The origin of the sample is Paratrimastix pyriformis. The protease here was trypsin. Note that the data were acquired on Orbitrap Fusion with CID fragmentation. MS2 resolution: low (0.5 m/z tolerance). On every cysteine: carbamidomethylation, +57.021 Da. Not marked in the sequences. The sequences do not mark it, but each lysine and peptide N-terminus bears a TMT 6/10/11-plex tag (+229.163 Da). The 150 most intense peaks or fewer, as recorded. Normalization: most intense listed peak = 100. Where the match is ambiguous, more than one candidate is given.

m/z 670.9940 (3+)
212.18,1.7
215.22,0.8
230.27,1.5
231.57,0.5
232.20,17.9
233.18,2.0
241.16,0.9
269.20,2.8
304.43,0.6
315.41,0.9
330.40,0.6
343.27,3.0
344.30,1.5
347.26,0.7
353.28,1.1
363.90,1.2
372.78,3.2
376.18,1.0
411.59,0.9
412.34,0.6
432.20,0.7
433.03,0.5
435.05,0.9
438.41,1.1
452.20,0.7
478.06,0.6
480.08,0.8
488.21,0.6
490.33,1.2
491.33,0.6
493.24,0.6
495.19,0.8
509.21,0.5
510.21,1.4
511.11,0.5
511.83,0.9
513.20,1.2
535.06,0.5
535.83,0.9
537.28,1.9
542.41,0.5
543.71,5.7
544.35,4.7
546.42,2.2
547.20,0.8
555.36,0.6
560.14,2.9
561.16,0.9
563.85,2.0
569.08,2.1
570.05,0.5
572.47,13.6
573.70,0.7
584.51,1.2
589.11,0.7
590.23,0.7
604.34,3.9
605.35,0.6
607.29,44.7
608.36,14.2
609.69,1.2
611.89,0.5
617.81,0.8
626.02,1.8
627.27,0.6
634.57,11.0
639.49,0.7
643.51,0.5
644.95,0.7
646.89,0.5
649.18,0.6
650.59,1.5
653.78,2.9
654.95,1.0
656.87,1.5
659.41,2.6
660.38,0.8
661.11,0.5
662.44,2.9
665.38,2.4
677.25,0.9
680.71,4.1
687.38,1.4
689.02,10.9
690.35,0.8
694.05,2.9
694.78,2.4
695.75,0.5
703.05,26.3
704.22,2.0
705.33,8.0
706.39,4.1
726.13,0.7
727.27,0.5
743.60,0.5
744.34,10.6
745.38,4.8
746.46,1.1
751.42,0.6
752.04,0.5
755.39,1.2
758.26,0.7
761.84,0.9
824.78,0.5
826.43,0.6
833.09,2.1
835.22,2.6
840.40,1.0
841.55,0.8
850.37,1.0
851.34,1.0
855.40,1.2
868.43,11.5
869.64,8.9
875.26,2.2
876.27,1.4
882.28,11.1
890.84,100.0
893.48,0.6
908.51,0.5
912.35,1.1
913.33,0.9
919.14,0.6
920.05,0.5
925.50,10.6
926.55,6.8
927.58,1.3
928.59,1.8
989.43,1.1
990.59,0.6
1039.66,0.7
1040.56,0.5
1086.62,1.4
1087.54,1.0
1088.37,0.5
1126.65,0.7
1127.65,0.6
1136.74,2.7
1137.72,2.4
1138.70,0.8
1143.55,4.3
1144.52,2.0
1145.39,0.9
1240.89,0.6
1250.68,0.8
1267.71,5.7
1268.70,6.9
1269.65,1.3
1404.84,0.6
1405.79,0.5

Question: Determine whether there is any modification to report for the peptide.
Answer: None to report.

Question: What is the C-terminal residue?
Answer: Arginine, written R.

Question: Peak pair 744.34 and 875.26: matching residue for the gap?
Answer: The difference is 130.92, which corresponds to methionine (M), residue mass 131.04.

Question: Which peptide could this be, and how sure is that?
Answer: IFNTYGPNMHPYDGR, firm, 99%

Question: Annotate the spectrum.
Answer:
y2	232.20
y5	607.29
y6	744.34
y6++	372.78
y7	875.26
y9++	543.71
y10	1143.55
y10++	572.47
y11++	653.78
b1	343.27
b3	604.34
b4	705.33
b5	868.43
b6	925.50
b8	1136.74
b9	1267.71
b9++	634.57
b10++	703.05
b12++	833.09
b13++	890.84
b10-H2O++	694.05
b3 13C	605.35
y5 13C	608.36
b4 13C	706.39
y6 13C	745.38
y7 13C	876.27
b6 13C	926.55
b8 13C	1137.72
y10 13C	1144.52

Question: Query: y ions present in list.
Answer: y2, y5, y6, y7, y9, y10 and y11.

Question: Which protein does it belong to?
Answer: UDP-glucuronic acid decarboxylase 1 (PAPYR_10609, A0ABQ8U5L2), residues 183 to 197.